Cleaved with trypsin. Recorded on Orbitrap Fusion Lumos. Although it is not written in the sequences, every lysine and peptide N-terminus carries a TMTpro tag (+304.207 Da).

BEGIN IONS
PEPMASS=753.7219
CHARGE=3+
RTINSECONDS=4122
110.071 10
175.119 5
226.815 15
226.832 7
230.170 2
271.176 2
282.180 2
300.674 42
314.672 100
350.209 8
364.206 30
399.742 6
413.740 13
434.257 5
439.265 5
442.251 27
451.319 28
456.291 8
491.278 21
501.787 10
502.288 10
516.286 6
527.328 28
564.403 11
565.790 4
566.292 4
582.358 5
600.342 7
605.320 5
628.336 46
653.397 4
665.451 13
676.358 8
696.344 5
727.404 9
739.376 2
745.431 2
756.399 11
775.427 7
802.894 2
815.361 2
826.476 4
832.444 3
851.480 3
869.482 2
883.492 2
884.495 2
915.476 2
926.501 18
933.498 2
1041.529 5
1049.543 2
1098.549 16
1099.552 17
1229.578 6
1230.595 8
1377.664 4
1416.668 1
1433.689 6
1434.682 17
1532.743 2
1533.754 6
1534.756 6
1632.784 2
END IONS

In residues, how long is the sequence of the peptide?
A total of 19 residues.

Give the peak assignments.
314.672 b3^2+, 628.336 b3, 364.206 b4^2+, 527.328 y5, 442.251 b6^2+, 491.278 b2, 926.501 y9, 1099.552 y11 M+1, 1098.549 y11, 413.740 b5^2+, 756.399 y7, 110.071 imm(H), 727.404 b4, 456.291 y4, 600.342 a3, 1433.689 y14, 439.265 y4-NH3, 1041.529 y10, 434.257 b1, 175.119 y1, 826.476 b5, 739.376 y7-NH3, 1532.743 y15, 282.180 int(PAL), 271.176 y2-NH3, 869.482 y8, 883.492 b6

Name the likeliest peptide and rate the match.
{"EGHVVGFMGDGINDAPALR": "confident"}

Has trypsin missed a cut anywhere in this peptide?
There are none.

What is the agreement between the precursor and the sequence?
theoretical_mz=753.7219; error=0.0 ppm.

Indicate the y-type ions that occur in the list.
y1, y4, y5, y7, y8, y9, y10, y11, y14 and y15.

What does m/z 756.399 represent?
Identity of m/z 756.399: y7 - the last 7 residues (NDAPALR), charge 1+.